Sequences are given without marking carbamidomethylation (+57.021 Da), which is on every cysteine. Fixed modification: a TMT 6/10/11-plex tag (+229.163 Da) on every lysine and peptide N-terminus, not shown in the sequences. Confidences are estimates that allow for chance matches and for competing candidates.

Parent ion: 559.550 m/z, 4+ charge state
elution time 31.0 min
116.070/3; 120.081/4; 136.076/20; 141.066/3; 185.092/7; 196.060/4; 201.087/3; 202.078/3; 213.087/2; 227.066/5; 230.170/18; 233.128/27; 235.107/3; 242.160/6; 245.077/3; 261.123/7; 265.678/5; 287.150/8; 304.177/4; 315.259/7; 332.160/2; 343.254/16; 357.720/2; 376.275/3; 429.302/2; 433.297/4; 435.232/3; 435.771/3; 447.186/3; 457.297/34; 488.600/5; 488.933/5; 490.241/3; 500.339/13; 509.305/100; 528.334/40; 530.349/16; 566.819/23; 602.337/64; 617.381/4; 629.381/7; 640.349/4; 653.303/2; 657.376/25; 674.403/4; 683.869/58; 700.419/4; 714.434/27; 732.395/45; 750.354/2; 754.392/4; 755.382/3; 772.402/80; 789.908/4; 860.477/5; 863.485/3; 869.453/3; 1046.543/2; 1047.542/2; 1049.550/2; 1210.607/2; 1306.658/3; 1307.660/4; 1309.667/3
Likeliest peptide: INAEDPYADFRPSPGK
Match confidence: 0.99
Could also be: n/a
Calculated mass: 2234.1737 Da
Explained intensity: 92%
Cleavages seen: 15 of 15
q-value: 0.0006
Precursor neutral mass: 2234.171 Da
What each peak is:
116.070/3 (unassigned); 120.081/4 (Imm-F); 136.076/20 (Imm-Y); 141.066/3 (unassigned); 185.092/7 (PS internal); 196.060/4 (unassigned); 201.087/3 (AE internal); 202.078/3 (unassigned); 213.087/2 (DP internal); 227.066/5 (ED-H2O internal); 230.170/18 (tag ion); 233.128/27 (PY-CO internal); 235.107/3 (YA internal); 242.160/6 (unassigned); 245.077/3 (ED internal); 261.123/7 (PY internal); 265.678/5 (y3++); 287.150/8 (unassigned); 304.177/4 (FR internal); 315.259/7 (a1+); 332.160/2 (PYA internal); 343.254/16 (b1+); 357.720/2 (y5++); 376.275/3 (y1+); 429.302/2 (a2+); 433.297/4 (y2+); 435.232/3 (unassigned); 435.771/3 (y6++); 447.186/3 (DPYA internal); 457.297/34 (b2+); 488.600/5 (y11+++); 488.933/5 (y11+++ isotope); 490.241/3 (ADFR internal); 500.339/13 (a3+); 509.305/100 (y7++); 528.334/40 (b3+); 530.349/16 (y3+); 566.819/23 (y8++); 602.337/64 (y9++); 617.381/4 (y4+); 629.381/7 (a4+); 640.349/4 (b4-NH3+); 653.303/2 (unassigned); 657.376/25 (b4+); 674.403/4 (unassigned); 683.869/58 (y10++); 700.419/4 (unassigned); 714.434/27 (y5+); 732.395/45 (y11++); 750.354/2 (PYADFR internal); 754.392/4 (b5-H2O+); 755.382/3 (b5-NH3+); 772.402/80 (b5+); 789.908/4 (y12++); 860.477/5 (unassigned); 863.485/3 (unassigned); 869.453/3 (b6+); 1046.543/2 (unassigned); 1047.542/2 (unassigned); 1049.550/2 (unassigned); 1210.607/2 (unassigned); 1306.658/3 (unassigned); 1307.660/4 (unassigned); 1309.667/3 (unassigned)

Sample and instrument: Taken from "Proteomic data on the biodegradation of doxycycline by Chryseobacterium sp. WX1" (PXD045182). organism=Chryseobacterium sp. P567. Recorded for this sample: strain: WX1; material: cells; time: 24 h; medium: doxycycline degradation medium. The enzyme used for digestion was trypsin. Precursors were fragmented using HCD; instrument: Orbitrap Exploris 480.